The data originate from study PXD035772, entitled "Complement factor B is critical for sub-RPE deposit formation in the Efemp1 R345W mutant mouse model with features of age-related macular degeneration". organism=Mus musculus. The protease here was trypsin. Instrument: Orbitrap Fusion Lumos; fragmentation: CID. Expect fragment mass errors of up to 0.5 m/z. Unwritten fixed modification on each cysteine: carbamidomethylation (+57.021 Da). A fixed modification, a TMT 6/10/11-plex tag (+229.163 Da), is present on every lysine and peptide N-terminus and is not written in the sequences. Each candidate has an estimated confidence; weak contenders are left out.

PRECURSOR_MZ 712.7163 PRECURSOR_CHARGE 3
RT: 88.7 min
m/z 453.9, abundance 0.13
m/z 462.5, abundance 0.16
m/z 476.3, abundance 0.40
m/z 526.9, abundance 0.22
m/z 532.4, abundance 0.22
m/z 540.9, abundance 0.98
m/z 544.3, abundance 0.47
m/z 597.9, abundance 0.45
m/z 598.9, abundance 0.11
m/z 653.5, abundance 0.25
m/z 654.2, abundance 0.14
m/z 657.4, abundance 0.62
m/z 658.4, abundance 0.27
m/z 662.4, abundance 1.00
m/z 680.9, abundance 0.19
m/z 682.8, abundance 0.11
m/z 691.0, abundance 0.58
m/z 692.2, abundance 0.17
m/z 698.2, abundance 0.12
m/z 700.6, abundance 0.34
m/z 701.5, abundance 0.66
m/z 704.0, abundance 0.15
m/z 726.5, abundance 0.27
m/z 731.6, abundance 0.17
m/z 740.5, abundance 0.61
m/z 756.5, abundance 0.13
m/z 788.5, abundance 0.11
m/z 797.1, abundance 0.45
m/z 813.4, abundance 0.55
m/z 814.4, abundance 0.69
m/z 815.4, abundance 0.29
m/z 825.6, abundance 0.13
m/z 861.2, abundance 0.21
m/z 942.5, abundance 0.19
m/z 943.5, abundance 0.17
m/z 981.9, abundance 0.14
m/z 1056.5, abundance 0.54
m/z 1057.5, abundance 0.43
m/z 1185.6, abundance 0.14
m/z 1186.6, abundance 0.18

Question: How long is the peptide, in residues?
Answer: 18 residues in total.

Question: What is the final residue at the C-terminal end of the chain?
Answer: Arginine [R].

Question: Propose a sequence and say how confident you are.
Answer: QATGINHENEGVLGAIQR - high, 99%

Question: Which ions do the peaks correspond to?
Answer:
  476.3 b(7)++
  540.9 b(8)++
  544.3 y(5)+
  597.9 b(9)++
  653.5 b(10)-H2O++ or y(12)-NH3++
  657.4 y(6)+
  658.4 y(6)+ M+1
  662.4 b(10)++
  691.0 b(11)++
  740.5 b(12)++
  756.5 y(7)+
  797.1 b(13)++
  813.4 y(8)+
  814.4 b(6)+
  815.4 b(6)+ M+1
  825.6 b(14)++
  861.2 b(15)++
  942.5 y(9)+
  981.9 b(17)++
  1056.5 y(10)+
  1057.5 y(10)+ M+1
  1185.6 y(11)+

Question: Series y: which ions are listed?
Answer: y5, y6, y7, y8, y9, y10 and y11.

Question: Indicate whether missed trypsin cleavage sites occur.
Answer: Missed cleavages: none.

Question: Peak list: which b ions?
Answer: b6, b7, b8, b9, b10, b11, b12, b13, b14, b15 and b17.

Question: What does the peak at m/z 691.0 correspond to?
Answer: Identity of m/z 691.0: b(11)++ - the first 11 residues (QATGINHENEG), charge 2+.